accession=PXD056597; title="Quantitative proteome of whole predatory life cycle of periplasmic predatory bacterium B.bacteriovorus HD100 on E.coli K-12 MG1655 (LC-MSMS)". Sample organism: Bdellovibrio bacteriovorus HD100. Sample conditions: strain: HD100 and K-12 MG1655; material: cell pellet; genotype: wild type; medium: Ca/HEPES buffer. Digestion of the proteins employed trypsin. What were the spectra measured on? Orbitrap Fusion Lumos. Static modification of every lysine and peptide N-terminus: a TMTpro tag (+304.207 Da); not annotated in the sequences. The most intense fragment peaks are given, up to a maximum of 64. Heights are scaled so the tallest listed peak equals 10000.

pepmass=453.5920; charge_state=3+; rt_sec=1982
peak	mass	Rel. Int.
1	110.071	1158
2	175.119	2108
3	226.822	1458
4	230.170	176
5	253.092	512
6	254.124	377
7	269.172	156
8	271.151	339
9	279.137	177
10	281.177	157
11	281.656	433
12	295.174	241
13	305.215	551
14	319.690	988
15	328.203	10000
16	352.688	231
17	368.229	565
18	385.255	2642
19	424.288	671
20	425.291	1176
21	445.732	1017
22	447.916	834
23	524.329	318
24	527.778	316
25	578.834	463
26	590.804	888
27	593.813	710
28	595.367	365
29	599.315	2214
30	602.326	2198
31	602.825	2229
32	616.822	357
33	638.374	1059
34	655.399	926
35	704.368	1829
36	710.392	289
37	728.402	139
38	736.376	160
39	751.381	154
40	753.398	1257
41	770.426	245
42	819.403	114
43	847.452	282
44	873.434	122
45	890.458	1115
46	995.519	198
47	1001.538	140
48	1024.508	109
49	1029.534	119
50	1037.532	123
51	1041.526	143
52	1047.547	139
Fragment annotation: {"175.119": "y1 +R", "385.255": "y3 +PL", "655.399": "y5 +NR", "328.203": "y5(2+)", "770.426": "y6 +D", "295.174": "b2(2+) +FH", "704.368": "b3 +D", "352.688": "b3(2+)", "368.229": "y3-NH3", "524.329": "y4-NH3", "638.374": "y5-NH3", "319.690": "y5-NH3(2+)", "753.398": "y6-NH3", "890.458": "y7-NH3", "445.732": "y7-NH3(2+)", "424.288": "a1", "447.916": "precursor-NH3(3+)", "253.092": "int(HD)", "271.151": "int(NR)", "110.071": "H immonium", "305.215": "whole tag"}
Rank 1: FHDNRPLR
Confidence: probable, 95%
Competing matches: none in contention
Mods: only the fixed ones | Elemental formula: C54[13C]7H96N18[15N]2O15 | Monoisotopic mass: 1357.7540 Da | Mass error: +0.2 ppm | Matched intensity: 64% | Cleavages seen: 4 of 7 | Protein: Putative transcriptional regulator (Bd2155, Q6ML63) | Organism: Bdellovibrio bacteriovorus | Precursor neutral mass: 1357.754 Da